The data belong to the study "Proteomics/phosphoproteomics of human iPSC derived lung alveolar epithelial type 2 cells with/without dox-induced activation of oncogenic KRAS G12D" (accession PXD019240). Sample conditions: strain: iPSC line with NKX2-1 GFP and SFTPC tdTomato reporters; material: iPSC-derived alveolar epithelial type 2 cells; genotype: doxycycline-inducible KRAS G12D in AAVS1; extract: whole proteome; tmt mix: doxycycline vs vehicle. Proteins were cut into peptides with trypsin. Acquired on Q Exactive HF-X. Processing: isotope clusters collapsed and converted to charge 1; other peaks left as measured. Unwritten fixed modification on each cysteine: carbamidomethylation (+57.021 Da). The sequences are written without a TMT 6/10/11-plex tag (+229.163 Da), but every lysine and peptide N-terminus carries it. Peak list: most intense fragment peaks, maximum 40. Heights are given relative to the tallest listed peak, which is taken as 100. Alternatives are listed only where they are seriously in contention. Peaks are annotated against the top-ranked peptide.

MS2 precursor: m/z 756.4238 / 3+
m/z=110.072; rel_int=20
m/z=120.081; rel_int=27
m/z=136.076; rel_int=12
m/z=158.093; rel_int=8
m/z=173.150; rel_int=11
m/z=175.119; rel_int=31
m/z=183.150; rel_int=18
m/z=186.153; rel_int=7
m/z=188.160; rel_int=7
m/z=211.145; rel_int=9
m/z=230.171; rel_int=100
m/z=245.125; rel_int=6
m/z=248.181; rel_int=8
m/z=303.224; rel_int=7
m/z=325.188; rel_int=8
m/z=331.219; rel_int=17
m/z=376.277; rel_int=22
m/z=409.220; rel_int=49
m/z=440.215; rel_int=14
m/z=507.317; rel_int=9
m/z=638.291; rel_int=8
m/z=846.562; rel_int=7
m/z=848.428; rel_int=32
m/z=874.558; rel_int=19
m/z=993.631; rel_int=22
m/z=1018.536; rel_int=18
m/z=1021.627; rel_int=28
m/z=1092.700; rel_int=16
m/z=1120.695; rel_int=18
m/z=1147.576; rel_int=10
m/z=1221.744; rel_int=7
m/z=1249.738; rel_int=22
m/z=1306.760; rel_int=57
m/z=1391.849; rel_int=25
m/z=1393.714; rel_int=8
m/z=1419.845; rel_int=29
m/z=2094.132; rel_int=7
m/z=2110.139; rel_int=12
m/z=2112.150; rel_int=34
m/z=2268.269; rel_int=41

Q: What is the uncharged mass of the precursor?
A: The m/z less the proton mass (1.00728), all multiplied by 3, is 2266.250 Da.

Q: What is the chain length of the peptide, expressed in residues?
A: The peptide has 15 residues.

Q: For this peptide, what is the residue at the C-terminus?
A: Arginine, R.

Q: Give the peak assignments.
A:
mz,ion
120.081,imm F
158.093,y1-NH3
175.119,y1
183.150,int LP-CO
211.145,int LP
230.171,cleaved tag
245.125,y2-NH3
303.224,a1
325.188,int PIN
331.219,b1
409.220,y3
440.215,int PIND
638.291,y5
846.562,a3
848.428,y7
874.558,b3
993.631,a4
1018.536,y9
1021.627,b4
1092.700,a5
1120.695,b5
1147.576,y10
1221.744,a6
1249.738,b6
1306.760,b7
1391.849,a8
1393.714,y12
1419.845,b8

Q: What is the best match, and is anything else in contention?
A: TWKFVEGLPINDFSR
Probability correct: 0.99

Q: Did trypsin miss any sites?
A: Cleavage did not occur after K3; the total is 1.

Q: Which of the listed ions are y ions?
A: y1, y3, y5, y7, y9, y10 and y12.

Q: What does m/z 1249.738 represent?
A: The ion b6 gives the peak at m/z 1249.738; it corresponds to the first 6 residues (TWKFVE), charge 1+.

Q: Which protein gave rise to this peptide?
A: Malate dehydrogenase, cytoplasmic (MDH1, P40925), residues 296 to 310.